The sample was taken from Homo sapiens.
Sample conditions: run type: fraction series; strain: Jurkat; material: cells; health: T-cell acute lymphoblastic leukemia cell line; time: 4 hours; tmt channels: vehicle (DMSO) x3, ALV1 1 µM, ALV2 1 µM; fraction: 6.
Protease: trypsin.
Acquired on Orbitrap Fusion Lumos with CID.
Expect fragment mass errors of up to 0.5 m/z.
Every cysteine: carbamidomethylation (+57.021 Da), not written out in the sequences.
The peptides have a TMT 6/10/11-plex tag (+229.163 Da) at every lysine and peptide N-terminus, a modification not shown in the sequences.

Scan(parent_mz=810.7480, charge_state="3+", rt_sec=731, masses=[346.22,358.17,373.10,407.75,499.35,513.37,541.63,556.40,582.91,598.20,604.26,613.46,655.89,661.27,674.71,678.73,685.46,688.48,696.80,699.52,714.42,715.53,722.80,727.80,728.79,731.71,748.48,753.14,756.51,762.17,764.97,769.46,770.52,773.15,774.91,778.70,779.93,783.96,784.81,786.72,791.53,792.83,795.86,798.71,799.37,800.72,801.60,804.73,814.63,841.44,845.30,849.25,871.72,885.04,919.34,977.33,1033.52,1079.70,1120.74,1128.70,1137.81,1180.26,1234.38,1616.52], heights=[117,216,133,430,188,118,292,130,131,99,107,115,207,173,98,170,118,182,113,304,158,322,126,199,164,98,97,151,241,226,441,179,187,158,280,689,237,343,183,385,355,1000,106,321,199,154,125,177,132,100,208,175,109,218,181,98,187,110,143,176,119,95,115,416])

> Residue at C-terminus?
Arginine (R).

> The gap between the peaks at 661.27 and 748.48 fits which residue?
Measured gap 87.21 versus residue mass 87.03: a match to serine (S).

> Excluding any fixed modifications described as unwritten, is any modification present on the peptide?
No reportable modification.

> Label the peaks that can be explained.
346.22: y4+, 604.26: y8+, 661.27: y9+, 748.48: y10+, 919.34: y13+, 1033.52: y15+, 1234.38: y18+, 674.71: y20++, 731.71: y22++, 1616.52: y24+, 715.53: b2+, 814.63: b3+, 407.75: b3++, 513.37: b6++, 655.89: b11++, 699.52: b12++, 727.80: b13++, 756.51: b14++, 1128.70: b26++, 845.30: y12-NH3+, 786.72: a3+

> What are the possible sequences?
1. KQVPGGGGGGGSGGGGGSGGGGSGGGR | 0.99